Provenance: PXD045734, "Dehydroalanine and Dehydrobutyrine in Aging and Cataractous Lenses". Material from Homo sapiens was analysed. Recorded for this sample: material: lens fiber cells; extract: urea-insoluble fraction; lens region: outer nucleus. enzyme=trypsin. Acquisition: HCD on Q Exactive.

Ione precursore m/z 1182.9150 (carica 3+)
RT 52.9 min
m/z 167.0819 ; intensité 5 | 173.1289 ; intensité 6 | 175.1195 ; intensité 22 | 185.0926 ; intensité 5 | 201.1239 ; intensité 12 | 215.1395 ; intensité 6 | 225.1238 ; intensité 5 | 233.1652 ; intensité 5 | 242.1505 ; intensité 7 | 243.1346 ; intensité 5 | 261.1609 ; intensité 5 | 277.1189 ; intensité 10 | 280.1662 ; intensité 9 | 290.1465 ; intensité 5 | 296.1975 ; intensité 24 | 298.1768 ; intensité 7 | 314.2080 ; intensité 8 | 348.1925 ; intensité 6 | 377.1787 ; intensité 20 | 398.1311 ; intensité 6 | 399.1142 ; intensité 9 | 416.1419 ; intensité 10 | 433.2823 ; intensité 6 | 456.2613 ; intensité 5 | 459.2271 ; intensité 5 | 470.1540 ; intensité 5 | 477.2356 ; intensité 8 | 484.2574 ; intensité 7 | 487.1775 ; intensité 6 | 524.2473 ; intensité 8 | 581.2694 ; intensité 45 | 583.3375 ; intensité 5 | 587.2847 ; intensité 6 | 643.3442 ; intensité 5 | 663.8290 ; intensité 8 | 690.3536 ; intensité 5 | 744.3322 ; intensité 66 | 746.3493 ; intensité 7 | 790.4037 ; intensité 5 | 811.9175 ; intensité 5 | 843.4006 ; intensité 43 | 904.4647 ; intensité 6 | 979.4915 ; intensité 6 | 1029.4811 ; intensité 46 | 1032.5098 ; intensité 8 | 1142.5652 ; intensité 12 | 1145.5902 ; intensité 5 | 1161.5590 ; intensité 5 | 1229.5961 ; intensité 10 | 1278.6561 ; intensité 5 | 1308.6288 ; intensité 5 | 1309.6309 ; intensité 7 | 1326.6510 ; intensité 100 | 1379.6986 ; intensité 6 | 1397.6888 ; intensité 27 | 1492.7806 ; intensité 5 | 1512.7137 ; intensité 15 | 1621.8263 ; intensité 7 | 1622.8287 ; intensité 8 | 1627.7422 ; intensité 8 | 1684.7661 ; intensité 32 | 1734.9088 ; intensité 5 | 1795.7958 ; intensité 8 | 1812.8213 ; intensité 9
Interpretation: ISLFEGANFKGNTIEIQGDDAPSLWVYGFSDR (0.99)
Mods: none; Elemental formula: C161H236N40O51; Calculated mass: 3545.7103 Da; Precursor error: +3.6 ppm; Cleavages seen: 23 of 31; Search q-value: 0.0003; Protein: Beta-crystallin B1 (CRYBB1, P53674); Residues: 151-182; Species: Homo sapiens; Observed mass: 3545.723 Da
Annotation: 167.0819 -> internal PS-H2O, 173.1289 -> a2, 175.1195 -> y1, 185.0926 -> internal PS, 201.1239 -> b2, 215.1395 -> internal TI, 225.1238 -> internal IE-H2O, 233.1652 -> internal LF-CO, 242.1505 -> internal IQ, 243.1346 -> internal IE, 261.1609 -> internal LF, 277.1189 -> internal FE, 280.1662 -> internal PSL-H2O, 290.1465 -> y2, 296.1975 -> b3-H2O, 298.1768 -> internal PSL, 314.2080 -> b3, 348.1925 -> internal SLF, 377.1787 -> y3, 416.1419 -> internal QGDD, 477.2356 -> internal SLFE, 484.2574 -> internal PSLW, 524.2473 -> y4, 581.2694 -> y5, 663.8290 -> y11 2+, 690.3536 -> b13 2+, 744.3322 -> y6, 843.4006 -> y7, 979.4915 -> b9, 1029.4811 -> y8, 1142.5652 -> y9, 1229.5961 -> y10, 1278.6561 -> b12, 1308.6288 -> y11-H2O, 1309.6309 -> y11-NH3, 1326.6510 -> y11, 1379.6986 -> b13, 1397.6888 -> y12, 1492.7806 -> b14, 1512.7137 -> y13, 1621.8263 -> b15, 1622.8287 -> b15 iso1, 1627.7422 -> y14, 1684.7661 -> y15, 1734.9088 -> b16, 1795.7958 -> y16-NH3, 1812.8213 -> y16